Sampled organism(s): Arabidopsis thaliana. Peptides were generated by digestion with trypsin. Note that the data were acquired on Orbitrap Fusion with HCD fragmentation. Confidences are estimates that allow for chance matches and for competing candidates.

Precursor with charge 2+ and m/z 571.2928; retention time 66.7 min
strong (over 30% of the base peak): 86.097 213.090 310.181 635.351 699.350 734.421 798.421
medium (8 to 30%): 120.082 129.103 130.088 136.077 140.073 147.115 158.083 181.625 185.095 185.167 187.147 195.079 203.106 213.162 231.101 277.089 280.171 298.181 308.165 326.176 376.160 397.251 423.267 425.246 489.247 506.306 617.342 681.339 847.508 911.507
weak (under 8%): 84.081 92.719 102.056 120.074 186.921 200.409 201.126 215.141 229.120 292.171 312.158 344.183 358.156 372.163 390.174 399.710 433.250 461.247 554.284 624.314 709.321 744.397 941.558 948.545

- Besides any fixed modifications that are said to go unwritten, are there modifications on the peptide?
  Yes. Modification entry: oxidation on M6.

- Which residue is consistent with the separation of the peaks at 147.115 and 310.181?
  The peaks are 163.066 apart, matching tyrosine (Y) with residue mass 163.063.

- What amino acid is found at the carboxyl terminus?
  Lysine, K.

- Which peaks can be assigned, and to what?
  147.115: y1 +K | 310.181: y2 +Y | 423.267: y3 +I | 699.350: y5 +EM(+15.99) | 798.421: y6 +V | 399.710: y6^2 | 911.507: y7 +I | 231.101: b2 +ET | 129.103: y1-H2O | 130.088: y1-NH3 | 292.171: y2-H2O | 506.306: y4-CH4SO | 635.351: y5-CH4SO | 681.339: y5-H2O | 734.421: y6-CH4SO | 847.508: y7-CH4SO | 213.090: b2-H2O | 326.176: b3-H2O | 425.246: b4-H2O | 102.056: a1 | 203.106: a2 | 185.167: internal IV-CO | 187.147: internal TI-CO | 201.126: internal VE-CO | 213.162: internal IV | 215.141: internal TI | 229.120: internal VE | 277.089: internal EM(+15.99) | 372.163: internal EM(+15.99)I-H2O | 376.160: internal VEM(+15.99) | 390.174: internal EM(+15.99)I | 489.247: internal IVEM(+15.99) | 84.081: Imm-K-NH3 | 86.097: Imm-L/I | 136.077: Imm-Y

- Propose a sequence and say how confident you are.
  ETIVEM(+15.99)IYK (confident)

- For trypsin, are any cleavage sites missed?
  No site was missed.

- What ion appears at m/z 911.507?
  m/z 911.507, ion y7, the last 7 residues (IVEMIYK), charge 1+.

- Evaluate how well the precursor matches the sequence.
  The theoretical value, m/z 571.2941, yields a relative error of -2.3 ppm.

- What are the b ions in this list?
  b2.